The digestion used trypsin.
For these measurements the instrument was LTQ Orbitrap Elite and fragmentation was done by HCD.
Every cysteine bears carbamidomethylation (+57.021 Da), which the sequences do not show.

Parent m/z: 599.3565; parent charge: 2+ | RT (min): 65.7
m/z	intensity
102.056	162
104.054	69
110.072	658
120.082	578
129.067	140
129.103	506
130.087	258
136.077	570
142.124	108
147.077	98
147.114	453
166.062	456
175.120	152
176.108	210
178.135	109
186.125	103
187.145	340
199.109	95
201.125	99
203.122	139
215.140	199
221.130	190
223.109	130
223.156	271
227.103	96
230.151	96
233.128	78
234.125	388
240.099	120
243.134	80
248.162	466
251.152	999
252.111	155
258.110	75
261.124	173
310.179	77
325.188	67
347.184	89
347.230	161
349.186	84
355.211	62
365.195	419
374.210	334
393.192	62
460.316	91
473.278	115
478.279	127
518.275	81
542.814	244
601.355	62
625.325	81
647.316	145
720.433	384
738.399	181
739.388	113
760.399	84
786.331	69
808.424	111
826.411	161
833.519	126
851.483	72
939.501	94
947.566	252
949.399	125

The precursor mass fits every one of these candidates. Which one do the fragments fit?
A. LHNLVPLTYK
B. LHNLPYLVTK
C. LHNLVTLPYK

B fits best. The number of matched b and y ions is 9 for A, 13 for B and 9 for C.

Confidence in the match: 0.99
Peak assignments:
m/z 110.072: imm H
m/z 129.103: y1-H2O+
m/z 130.087: y1-NH3+
m/z 136.077: imm Y
m/z 147.114: y1+
m/z 201.125: int. VT
m/z 223.156: a2+
m/z 230.151: y2-H2O+
m/z 233.128: int. PY-CO
m/z 248.162: y2+
m/z 251.152: b2+
m/z 252.111: int. HN
m/z 261.124: int. PY
m/z 325.188: int. NLP
m/z 347.184: b3-H2O+
m/z 347.230: y3+
m/z 365.195: b3+
m/z 374.210: int. LPY
m/z 460.316: y4+
m/z 473.278: int. PYLV
m/z 478.279: b4+
m/z 542.814: y9++
m/z 720.433: y6+
m/z 738.399: b6+
m/z 833.519: y7+
m/z 851.483: b7+
m/z 947.566: y8+